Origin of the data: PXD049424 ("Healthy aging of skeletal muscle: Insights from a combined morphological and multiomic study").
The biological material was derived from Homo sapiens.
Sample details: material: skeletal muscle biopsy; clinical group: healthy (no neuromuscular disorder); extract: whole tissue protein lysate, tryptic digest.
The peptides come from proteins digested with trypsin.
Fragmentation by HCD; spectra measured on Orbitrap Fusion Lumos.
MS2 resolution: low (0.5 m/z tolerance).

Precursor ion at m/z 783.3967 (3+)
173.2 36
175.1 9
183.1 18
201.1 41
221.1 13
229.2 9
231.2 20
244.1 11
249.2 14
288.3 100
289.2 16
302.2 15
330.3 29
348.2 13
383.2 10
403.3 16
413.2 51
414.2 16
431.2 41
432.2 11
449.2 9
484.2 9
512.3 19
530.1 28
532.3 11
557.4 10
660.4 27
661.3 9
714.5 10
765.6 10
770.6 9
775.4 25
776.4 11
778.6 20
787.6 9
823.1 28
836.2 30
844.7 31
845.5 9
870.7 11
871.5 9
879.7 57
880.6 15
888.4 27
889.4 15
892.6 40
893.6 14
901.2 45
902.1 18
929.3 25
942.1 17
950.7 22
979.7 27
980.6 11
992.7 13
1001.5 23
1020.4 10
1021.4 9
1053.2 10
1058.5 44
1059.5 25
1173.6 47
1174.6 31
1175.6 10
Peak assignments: 175.1 (y1 +R), 288.3 (y2 +L), 403.3 (y3 +D), 532.3 (y4 +E), 660.4 (y5 +K), 775.4 (y6 +D), 888.4 (y7 +I), 1001.5 (y8 +I), 1058.5 (y9 +G), 1173.6 (y10 +D), 844.7 (y14++), 901.2 (y15++ +I), 950.7 (y16++ +V), 201.1 (b2 +EA), 348.2 (b3 +F), 449.2 (b4 +T), 787.6 (b14++), 183.1 (b2-H2O), 431.2 (b4-H2O), 173.2 (a2), 432.2 (b4-H2O isotope), 889.4 (y7 isotope), 1059.5 (y9 isotope), 1174.6 (y10 isotope)
Proposed peptides:
- EAFTVIDQNR[+0.9840]DGIIDKEDLR, 85%
- other, 15%
Modified residues: citrullination on R10; Calculated mass: 2347.1656 Da; Explained intensity: 49%; Backbone bonds with an ion: 15 of 19; Protein match: Myosin regulatory light chain 11 (MYL11, Q96A32); Protein positions: 32-51